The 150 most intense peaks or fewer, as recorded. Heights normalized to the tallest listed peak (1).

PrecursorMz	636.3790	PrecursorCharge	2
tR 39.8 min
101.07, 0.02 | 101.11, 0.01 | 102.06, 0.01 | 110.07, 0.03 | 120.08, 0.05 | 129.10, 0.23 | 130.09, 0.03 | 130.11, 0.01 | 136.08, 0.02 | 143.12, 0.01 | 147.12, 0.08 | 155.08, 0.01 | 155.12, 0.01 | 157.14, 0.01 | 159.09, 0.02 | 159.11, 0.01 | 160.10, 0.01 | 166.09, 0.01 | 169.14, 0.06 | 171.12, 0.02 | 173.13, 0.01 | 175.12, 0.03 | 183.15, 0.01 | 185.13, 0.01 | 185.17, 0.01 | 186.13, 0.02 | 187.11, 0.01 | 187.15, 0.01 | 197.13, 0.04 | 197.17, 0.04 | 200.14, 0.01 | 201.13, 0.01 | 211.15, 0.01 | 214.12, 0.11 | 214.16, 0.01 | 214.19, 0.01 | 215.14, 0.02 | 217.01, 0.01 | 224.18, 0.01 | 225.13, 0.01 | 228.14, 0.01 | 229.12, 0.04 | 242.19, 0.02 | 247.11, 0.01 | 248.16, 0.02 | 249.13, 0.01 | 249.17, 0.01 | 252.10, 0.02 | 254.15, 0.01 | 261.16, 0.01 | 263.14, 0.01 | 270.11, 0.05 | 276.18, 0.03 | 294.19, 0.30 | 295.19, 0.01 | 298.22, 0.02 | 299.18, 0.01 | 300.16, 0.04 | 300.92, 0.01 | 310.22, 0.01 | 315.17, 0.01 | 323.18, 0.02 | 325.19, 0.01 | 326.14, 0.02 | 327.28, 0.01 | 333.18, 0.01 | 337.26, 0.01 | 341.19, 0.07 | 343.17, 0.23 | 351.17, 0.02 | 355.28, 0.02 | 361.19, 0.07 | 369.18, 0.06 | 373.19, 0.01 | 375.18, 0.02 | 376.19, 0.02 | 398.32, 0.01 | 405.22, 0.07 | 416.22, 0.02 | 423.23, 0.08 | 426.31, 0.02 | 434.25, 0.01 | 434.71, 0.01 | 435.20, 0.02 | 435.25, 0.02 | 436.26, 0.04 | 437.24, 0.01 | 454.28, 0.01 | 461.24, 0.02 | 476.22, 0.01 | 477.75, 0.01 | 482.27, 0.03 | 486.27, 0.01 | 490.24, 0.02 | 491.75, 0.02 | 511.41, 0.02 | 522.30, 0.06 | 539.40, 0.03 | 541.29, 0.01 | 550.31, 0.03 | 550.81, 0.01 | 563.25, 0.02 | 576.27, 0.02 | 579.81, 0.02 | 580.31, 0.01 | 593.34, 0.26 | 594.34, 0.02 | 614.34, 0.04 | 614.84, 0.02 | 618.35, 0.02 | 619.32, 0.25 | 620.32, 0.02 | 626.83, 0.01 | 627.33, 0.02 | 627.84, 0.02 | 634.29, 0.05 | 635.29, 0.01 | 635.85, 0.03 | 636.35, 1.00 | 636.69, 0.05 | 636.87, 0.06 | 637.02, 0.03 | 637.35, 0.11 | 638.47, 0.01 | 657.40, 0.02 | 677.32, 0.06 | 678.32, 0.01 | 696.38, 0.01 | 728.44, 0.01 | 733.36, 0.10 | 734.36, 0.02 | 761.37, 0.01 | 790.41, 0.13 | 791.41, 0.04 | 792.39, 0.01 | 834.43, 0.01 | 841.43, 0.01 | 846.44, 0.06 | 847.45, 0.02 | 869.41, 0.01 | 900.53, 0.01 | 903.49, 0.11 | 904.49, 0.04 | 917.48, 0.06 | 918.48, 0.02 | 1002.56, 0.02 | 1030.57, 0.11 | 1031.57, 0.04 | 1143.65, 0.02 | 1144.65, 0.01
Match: KILAIVASN[Deamidated]GER
Confidence: firm
Formula: C55H98N16O18 | Intensity explained: 14% | Bonds covered: 10 of 11 | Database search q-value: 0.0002 | Protein: Cysteine synthase (cysK, A0A2X0PVX8) | Protein positions: 286-297 | Observed mass: 1270.743 Da | Stretches of unproven order: G10-E11
Matched peaks: 175.12: y1 +R, 361.19: y3 +GE, 476.22: y4 +N[Deamidated], 563.25: y5 +S, 634.29: y6 +A, 733.36: y7 +V, 846.44: y8 +I, 917.48: y9 +A, 1030.57: y10 +L, 1143.65: y11 +I, 242.19: b2 +KI, 355.28: b3 +L, 426.31: b4 +A, 539.40: b5 +I, 638.47: b6 +V, 224.18: b2-H2O, 337.26: b3-H2O, 101.11: a1, 214.19: a2, 327.28: a3, 398.32: a4, 298.22: int. ILA, 102.06: immonium E, 635.29: y6 isotope, 734.36: y7 isotope, 847.45: y8 isotope, 918.48: y9 isotope, 1031.57: y10 isotope, 1144.65: y11 isotope

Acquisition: Sample conditions: material: bacterial cells; medium: meat simulation medium; time: exponential growth phase. The peptides come from proteins digested with trypsin. Precursors were fragmented using HCD; instrument: Q Exactive HF-X.